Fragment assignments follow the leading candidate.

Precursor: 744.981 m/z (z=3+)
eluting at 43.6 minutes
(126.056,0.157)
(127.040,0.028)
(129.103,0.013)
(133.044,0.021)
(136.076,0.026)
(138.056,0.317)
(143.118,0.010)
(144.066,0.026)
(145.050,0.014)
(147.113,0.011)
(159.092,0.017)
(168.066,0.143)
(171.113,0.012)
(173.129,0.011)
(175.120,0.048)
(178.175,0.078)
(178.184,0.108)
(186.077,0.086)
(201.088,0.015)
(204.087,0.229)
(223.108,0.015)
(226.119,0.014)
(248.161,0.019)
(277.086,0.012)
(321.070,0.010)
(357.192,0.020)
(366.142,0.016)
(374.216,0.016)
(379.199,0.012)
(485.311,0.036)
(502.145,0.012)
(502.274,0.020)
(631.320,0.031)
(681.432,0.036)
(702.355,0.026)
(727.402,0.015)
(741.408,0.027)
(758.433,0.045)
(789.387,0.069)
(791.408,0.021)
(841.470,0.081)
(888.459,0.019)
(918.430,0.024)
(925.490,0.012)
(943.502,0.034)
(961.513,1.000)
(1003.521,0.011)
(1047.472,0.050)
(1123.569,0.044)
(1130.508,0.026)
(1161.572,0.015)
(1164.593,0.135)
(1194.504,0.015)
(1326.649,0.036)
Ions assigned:
m/z 175.120: y1
m/z 374.216: y3
m/z 502.274: y4
m/z 631.320: y5
m/z 702.355: y6
m/z 789.387: y7
m/z 918.430: y8
m/z 1047.472: y9
m/z 1194.504: y10
m/z 357.192: y3-NH3
m/z 1130.508: y10-CH4SO
m/z 223.108: a2
m/z 133.044: imm C(cam)
m/z 136.076: imm Y
ID: YSC(cam)GDQNTLM(ox)EESAEQAQR
Probability correct: 90%
Runners-up: nothing close
Modified residues: carbamidomethylation on C3 and oxidation on M10; Molecular formula: C87H137N27O38S2; Share of listed intensity explained: 12%; Backbone bonds with an ion: 9 of 18; Specificity: one end was not made by the enzyme

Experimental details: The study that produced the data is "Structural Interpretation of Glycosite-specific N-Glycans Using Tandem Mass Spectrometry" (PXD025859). Conditions of this sample: organism: Mus musculus; material: brain; treatment: fucosidase. The proteins had been digested by trypsin. Fragment spectra were generated by HCD and measured on Orbitrap Fusion Lumos.